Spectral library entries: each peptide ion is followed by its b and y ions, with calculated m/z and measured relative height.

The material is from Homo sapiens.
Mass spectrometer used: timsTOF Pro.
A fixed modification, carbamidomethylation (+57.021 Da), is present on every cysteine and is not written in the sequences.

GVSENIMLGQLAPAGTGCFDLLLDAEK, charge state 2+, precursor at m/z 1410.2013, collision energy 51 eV
462.219 → 204 y4+,
575.304 → 778 y5+,
600.299 → 833 b6+,
731.339 → 407 b7+,
801.472 → 944 y7+,
844.423 → 204 b8+,
916.499 → 593 y8+,
1029.503 → 778 b10+,
1142.587 → 778 b11+,
1213.625 → 815 b12+,
1280.619 → 1000 y11+,
1606.778 → 204 y15+

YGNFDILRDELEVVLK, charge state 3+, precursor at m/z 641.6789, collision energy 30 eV
221.092 → 289 b2+,
458.334 → 260 y4+,
547.767 → 500 b9++,
550.819 → 570 y9++,
587.376 → 465 y5+,
607.361 → 1000 y10++,
612.288 → 486 b10++,
663.903 → 430 y11++,
700.460 → 211 y6+,
721.417 → 359 y12++,
733.352 → 331 b12++,
794.951 → 155 y13++,
851.972 → 169 y14++,
880.483 → 359 y15++

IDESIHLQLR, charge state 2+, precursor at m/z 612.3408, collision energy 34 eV
416.262 → 477 y3+,
445.193 → 477 b4+,
529.346 → 1000 y4+,
666.405 → 656 y5+,
695.336 → 352 b6+,
779.489 → 305 y6+,
866.521 → 242 y7+,
936.479 → 234 b8+,
995.563 → 78 y8+

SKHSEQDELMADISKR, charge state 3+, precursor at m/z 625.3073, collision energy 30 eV
390.246 → 109 y3+,
406.680 → 500 b7++,
410.721 → 554 y7++,
471.202 → 1000 b8++,
503.330 → 261 y4+,
593.264 → 543 b10++,
618.357 → 120 y5+,
689.394 → 130 y6+,
697.326 → 446 b6+,
761.364 → 304 y13++,
820.435 → 457 y7+,
829.894 → 457 y14++,
933.519 → 109 y8+,
941.396 → 228 b8+,
1054.480 → 250 b9+

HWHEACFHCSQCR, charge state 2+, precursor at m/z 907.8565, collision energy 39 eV
324.146 → 1000 b2+,
461.204 → 123 b3+,
463.208 → 321 y3+,
550.240 → 654 y4+,
590.247 → 642 b4+,
661.284 → 975 b5+,
710.271 → 457 y5+,
847.330 → 370 y6+,
1225.466 → 123 y9+,
1354.509 → 395 y10+

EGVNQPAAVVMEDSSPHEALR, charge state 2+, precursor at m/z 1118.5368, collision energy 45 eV
625.294 → 517 b6+,
722.394 → 275 y6+,
767.368 → 264 b8+,
866.437 → 121 b9+,
896.458 → 1000 y8+,
1011.485 → 571 y9+,
1271.568 → 121 y11+,
1540.742 → 352 y14+

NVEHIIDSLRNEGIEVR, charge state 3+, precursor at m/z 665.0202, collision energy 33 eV
214.119 → 344 b2+,
274.187 → 419 y2+,
343.161 → 311 b3+,
403.230 → 187 y3+,
408.714 → 259 y7++,
411.211 → 135 b7++,
480.220 → 277 b4+,
486.765 → 157 y8++,
511.269 → 210 b9++,
516.314 → 232 y4+,
573.336 → 176 y5+,
586.823 → 771 y10++,
589.320 → 315 b10++,
593.304 → 277 b5+,
644.336 → 169 y11++,
700.878 → 573 y12++,
702.378 → 176 y6+,
706.388 → 229 b6+,
739.373 → 82 b13++,
757.420 → 431 y13++,
795.915 → 214 b14++,
816.421 → 285 y7+,
821.415 → 172 b7+,
825.950 → 1000 y14++,
860.437 → 75 b15++,
890.471 → 697 y15++,
908.447 → 41 b8+,
940.005 → 105 y16++,
1021.531 → 41 b9+

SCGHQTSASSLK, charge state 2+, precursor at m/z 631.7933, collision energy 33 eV
305.091 → 452 b3+,
347.229 → 1000 y3+,
442.150 → 280 b4+,
570.209 → 462 b5+,
671.257 → 215 b6+,
693.378 → 441 y7+,
821.436 → 753 y8+,
829.326 → 484 b8+,
916.358 → 129 b9+,
1003.390 → 118 b10+,
1015.517 → 280 y10+